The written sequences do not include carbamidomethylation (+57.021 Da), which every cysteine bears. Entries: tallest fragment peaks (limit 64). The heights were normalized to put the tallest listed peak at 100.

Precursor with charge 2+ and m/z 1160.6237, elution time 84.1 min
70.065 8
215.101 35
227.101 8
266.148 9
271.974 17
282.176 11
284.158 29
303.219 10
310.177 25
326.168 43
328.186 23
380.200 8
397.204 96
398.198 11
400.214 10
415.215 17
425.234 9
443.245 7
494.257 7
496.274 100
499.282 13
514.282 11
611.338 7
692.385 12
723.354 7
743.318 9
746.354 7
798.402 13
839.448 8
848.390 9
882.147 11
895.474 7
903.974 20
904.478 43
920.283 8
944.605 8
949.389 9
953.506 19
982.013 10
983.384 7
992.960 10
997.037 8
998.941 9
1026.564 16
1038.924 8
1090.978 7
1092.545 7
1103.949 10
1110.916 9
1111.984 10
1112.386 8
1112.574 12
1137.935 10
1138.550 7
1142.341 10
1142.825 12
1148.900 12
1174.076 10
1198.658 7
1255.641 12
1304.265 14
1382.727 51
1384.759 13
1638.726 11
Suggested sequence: (ac)-ATLSVPEVVPSPLEDAEQLRK, probability 90%
Chemical formula: C102H170N26O35; Theoretical neutral mass: 2319.2322 Da; Precursor mass error: +0.3 ppm; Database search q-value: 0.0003; Observed mass: 2319.233 Da; Stretches of unproven order: A1-T2, E7-V8, P10-S11, P12-L19, R20-K21
Fragment annotation: imm P = 70.065; b2 = 215.101; int PE = 227.101; int SVP-H2O = 266.148; int SVP = 284.158; y2 = 303.219; b3-H2O = 310.177; int VPE = 326.168; b3 = 328.186; b4-H2O = 397.204; b4 = 415.215; b5-H2O = 496.274; b5 = 514.282; b6 = 611.338; b8 = 839.448; y16-NH3++ = 895.474; y16++ = 903.974; y17++ = 953.506; y18++ = 997.037; y10 = 1198.658; y12 = 1382.727

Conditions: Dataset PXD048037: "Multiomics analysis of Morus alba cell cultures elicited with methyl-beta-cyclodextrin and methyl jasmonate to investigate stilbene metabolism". Organism(s): Morus alba. Experimental condition: material: suspension culture cells; extract: total protein, phenol extraction, tryptic digest. The sample was digested using trypsin. Instrument: 6550 iFunnel Q-TOF LC/MS; fragmentation: CID.